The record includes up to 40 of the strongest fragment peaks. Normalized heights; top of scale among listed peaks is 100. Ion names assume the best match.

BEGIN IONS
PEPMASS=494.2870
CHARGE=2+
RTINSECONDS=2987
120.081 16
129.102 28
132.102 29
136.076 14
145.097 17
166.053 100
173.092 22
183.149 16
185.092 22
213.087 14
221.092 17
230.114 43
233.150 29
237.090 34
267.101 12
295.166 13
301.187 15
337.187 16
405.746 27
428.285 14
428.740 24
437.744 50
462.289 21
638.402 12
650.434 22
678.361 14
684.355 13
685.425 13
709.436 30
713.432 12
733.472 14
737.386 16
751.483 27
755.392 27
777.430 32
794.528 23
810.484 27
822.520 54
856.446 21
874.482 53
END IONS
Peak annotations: y1 at 166.053, b8 at 822.520, y8 at 874.482, y8^2 at 437.744, y2 at 237.090, y7 at 777.430, y8-64 at 810.484, b7 at 751.483, y8-64^2 at 405.746, y8-18^2 at 428.740, a8 at 794.528, b6 at 650.434, y2-64 at 173.092, precursor-64^2 at 462.289, a2 at 183.149, b7-18 at 733.472, y6 at 678.361, int. PVRLAT at 638.402, y7-64 at 713.432
Suggested sequence: LPVRLATAM[Oxidation]
Reliability: near certain, 99%
Modifications: oxidation on M9
Formula: C43H78N12O12S
Theoretical neutral mass: 986.5583 Da
Precursor mass error: +1.2 ppm
Intensity explained: 58%
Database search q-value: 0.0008
Protein: Patatin-like phospholipase domain-containing protein 2 (PNPLA2, Q96AD5)
Residues: 326-334

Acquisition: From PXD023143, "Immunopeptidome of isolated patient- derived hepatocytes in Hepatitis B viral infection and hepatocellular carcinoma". Source species: Homo sapiens. Conditions of this sample: extract: HLA-I bound peptides (immunoprecipitation). The peptides went into the measurement without being digested by a protease. Fragmentation by HCD; spectra measured on Orbitrap Fusion Lumos.